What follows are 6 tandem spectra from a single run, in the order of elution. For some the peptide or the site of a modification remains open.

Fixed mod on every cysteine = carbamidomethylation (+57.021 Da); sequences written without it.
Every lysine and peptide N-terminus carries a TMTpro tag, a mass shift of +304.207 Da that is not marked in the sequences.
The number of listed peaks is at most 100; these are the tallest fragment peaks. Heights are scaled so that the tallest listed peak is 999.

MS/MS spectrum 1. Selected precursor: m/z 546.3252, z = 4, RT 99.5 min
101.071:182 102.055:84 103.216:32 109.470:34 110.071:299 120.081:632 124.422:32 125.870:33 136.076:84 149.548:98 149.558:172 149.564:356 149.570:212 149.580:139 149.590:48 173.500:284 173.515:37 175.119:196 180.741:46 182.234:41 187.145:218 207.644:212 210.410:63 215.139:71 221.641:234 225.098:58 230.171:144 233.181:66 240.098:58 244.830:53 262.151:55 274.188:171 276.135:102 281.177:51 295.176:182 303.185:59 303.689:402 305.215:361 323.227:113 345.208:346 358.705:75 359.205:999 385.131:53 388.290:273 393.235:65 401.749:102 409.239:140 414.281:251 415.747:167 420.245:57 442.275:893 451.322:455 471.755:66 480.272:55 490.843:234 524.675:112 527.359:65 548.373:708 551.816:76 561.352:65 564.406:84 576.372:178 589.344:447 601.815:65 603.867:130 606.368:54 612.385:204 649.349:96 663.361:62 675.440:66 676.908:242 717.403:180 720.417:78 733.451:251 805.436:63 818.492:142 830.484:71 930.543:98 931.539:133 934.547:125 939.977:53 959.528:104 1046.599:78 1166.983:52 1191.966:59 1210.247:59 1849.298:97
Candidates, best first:
1) HFQLEQDKPK (99%)
Interpreted peaks: 451.322 y1 | 548.373 y2 | 490.843 y3^2 | 612.385 y5^2 | 676.908 y6^2 | 733.451 y7^2 | 442.275 b1 | 221.641 b1^2 | 589.344 b2 | 295.176 b2^2 | 717.403 b3 | 359.205 b3^2 | 830.484 b4 | 415.747 b4^2 | 959.528 b5 | 480.272 b5^2 | 601.815 b7^2 | 603.867 y5-NH3^2 | 471.755 b5-NH3^2 | 414.281 a1 | 561.352 a2 | 931.539 a5 | 276.135 int(FQ) | 805.436 int(EQDK) | 101.071 Q immonium | 102.055 E immonium | 110.071 H immonium | 120.081 F immonium | 305.215 cleaved tag

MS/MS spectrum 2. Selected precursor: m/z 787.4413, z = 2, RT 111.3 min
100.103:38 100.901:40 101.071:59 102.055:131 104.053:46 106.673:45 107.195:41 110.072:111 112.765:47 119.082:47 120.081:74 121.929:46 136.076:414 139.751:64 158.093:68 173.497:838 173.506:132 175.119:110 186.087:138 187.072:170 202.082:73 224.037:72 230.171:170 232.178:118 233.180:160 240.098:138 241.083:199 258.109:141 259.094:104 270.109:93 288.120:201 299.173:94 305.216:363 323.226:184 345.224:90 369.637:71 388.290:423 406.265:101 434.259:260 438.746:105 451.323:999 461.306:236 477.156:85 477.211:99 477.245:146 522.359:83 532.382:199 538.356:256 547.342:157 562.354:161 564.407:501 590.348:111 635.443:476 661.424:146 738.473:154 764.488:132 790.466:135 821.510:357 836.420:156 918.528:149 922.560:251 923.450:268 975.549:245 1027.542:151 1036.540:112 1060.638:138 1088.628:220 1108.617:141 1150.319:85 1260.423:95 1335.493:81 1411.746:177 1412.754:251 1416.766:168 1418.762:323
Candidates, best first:
1) EICESISK (98%)
Interpreted peaks: 451.323 y1 | 538.356 y2 | 738.473 y4 | 1027.542 y6 | 434.259 b1 | 547.342 b2 | 836.420 b4 | 923.450 b5 | 1036.540 b6 | 406.265 a1 | 102.055 E immonium | 305.216 cleaved tag

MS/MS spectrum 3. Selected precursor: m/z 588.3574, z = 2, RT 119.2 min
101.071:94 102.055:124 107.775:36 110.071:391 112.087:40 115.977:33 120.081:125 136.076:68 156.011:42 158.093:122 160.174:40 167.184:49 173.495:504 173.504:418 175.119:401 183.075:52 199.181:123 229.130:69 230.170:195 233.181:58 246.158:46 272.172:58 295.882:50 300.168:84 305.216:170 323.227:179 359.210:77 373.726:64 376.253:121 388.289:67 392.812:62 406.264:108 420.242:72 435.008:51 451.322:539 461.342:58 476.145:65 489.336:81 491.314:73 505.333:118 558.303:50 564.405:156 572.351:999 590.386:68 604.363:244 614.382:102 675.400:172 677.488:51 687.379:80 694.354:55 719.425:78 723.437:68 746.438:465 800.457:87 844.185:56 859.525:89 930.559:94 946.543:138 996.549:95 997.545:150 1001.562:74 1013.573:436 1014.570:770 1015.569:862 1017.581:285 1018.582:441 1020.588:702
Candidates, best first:
1) AIDAALAAR (99%)
Interpreted peaks: 175.119 y1 | 246.158 y2 | 572.351 y6 | 687.379 y7 | 800.457 y8 | 376.253 b1 | 489.336 b2 | 604.363 b3 | 675.400 b4 | 746.438 b5 | 859.525 b6 | 930.559 b7 | 158.093 y1-NH3 | 229.130 y2-NH3 | 300.168 y3-NH3 | 461.342 a2 | 112.087 R-NH3 immonium | 305.216 cleaved tag

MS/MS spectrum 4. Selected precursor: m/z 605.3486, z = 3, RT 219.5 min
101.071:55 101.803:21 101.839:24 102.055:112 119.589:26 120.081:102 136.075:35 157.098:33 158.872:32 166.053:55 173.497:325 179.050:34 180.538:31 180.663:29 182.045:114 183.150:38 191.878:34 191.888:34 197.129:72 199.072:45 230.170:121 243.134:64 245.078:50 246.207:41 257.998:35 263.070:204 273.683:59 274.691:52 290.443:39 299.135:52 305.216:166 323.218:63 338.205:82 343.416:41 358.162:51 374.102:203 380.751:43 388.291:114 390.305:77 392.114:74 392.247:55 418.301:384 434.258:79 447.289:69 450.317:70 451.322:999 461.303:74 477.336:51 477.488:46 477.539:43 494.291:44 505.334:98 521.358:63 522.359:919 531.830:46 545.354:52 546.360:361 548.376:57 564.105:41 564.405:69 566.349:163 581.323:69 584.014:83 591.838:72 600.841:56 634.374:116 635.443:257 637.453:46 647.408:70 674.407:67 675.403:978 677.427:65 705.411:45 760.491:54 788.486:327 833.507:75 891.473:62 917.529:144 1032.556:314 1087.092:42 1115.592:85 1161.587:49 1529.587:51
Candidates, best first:
1) IQELEDM[Oxidation]LAK (99%)
Interpreted peaks: 451.322 y1 | 522.359 y2 | 635.443 y3 | 418.301 b1 | 546.360 b2 | 675.403 b3 | 788.486 b4 | 917.529 b5 | 1032.556 b6 | 505.334 y2-NH3 | 833.507 y5-CH4SO | 1115.592 b7-CH4SO | 1161.587 b7-H2O | 390.305 a1 | 647.408 a3 | 760.491 a4 | 584.014 p-CH4SO^3 | 243.134 int(EL) | 245.078 int(ED) | 263.070 int(DM[Oxidation]) | 358.162 int(LED) | 374.102 int(EDM[Oxidation]-H2O) | 392.114 int(EDM[Oxidation]) | 101.071 Q immonium | 102.055 E immonium | 305.216 cleaved tag

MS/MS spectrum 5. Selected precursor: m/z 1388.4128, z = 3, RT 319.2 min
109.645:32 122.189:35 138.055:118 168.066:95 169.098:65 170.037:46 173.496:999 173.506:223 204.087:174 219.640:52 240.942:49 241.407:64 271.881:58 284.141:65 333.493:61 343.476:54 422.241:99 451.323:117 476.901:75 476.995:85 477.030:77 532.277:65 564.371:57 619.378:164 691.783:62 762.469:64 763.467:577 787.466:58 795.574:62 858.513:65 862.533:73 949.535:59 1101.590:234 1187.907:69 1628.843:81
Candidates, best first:
1) VSGAPAAQDPVTETPGPVAPAPATPWPLSSFVPSQK (60%)
2) something else (40%)
Interpreted peaks: 451.323 y1 | 763.467 y4 | 862.533 y5 | 619.378 b4 | 787.466 b6 | 858.513 b7 | 1101.590 b9 | 1628.843 b14 | 422.241 int(PGPVA) | 532.277 int(PLSSF)

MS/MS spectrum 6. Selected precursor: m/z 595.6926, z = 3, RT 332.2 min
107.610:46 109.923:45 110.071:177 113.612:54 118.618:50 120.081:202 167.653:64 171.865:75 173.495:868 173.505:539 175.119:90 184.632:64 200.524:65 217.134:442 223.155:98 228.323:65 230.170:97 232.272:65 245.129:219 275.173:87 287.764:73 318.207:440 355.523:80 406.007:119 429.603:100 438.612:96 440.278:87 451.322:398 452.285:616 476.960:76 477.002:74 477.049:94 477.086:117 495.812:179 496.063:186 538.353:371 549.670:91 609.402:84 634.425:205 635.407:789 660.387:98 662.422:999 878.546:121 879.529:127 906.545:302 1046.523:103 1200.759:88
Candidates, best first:
1) FPLPFPFPSK (99%)
Interpreted peaks: 451.322 y1 | 538.353 y2 | 635.407 y3 | 318.207 y3^2 | 879.529 y5 | 452.285 b1 | 662.422 b3 | 906.545 b5 | 634.425 a3 | 878.546 a5 | 217.134 int(PF-CO) | 245.129 int(PF) | 120.081 F immonium

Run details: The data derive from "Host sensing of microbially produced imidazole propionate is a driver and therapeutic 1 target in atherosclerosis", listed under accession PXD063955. The sample comes from Mus musculus. Protein digestion was performed with trypsin. Which instrument and fragmentation? Orbitrap Fusion and HCD.